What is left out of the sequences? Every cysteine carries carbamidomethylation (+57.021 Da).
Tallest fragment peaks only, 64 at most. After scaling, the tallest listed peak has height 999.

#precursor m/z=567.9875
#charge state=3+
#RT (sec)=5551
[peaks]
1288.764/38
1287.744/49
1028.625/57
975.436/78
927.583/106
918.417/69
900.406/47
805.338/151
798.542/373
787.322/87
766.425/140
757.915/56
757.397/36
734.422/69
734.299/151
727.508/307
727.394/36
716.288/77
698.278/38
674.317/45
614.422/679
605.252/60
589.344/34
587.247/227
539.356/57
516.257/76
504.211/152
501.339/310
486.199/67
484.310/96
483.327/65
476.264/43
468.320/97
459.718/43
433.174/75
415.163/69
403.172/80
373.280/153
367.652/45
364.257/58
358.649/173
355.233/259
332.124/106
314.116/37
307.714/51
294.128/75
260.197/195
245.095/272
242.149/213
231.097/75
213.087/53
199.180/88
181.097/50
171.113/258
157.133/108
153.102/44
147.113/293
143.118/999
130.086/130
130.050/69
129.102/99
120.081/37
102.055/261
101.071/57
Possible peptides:
* GIPM(ox)STATEALIQLIK (confidence 0.99)
Monoisotopic mass: 1700.9383 Da
Mass error: +1.4 ppm
Explained intensity: 75%
Bonds covered: 11 of 15
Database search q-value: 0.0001
Taxon: Marchantia polymorpha
Order not fixed by the main ion series: G1-I2, P3-M4, S5-A7
What each peak is: a2 (143.118), y5 (614.422), y7 (798.542), y4 (501.339), y6 (727.508), y1 (147.113), internal PM(ox) (245.095), immonium E (102.055), internal LIQ (355.233), b2 (171.113), internal IQ (242.149), y2 (260.197), y3 (373.280), internal PM(ox)STA (504.211), y14(2+) (766.425), y1-17 (130.086), internal PM(ox)S (332.124), y8 (927.583), y1-18 (129.102), internal LIQL (468.320), y4-17 (484.310), b10 (975.436), internal TE (231.097), internal PM(ox)ST (433.174), y14-64(2+) (734.422), y4-18 (483.327), y6(2+) (364.257), immonium Q (101.071), y9 (1028.625), y14-17(2+) (757.915), internal TE-18 (213.087), y5(2+) (307.714), y12 (1287.744), b7 (674.317), b2-18 (153.102), internal PM(ox)S-18 (314.116)

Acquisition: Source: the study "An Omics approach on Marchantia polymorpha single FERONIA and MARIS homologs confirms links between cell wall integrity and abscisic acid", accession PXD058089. Source organism: Marchantia polymorpha. Conditions of this sample: run type: fraction series; material: thallus with rhizoids; pooled conditions: Tak-1, Tak-2, Mpfer-1, Mpmri-1; extract: strong cation exchange fractionation; fraction: SCX fraction 7. Protein cleavage by trypsin. The mass spectrometer used was Q Exactive Plus, with HCD as the fragmentation method.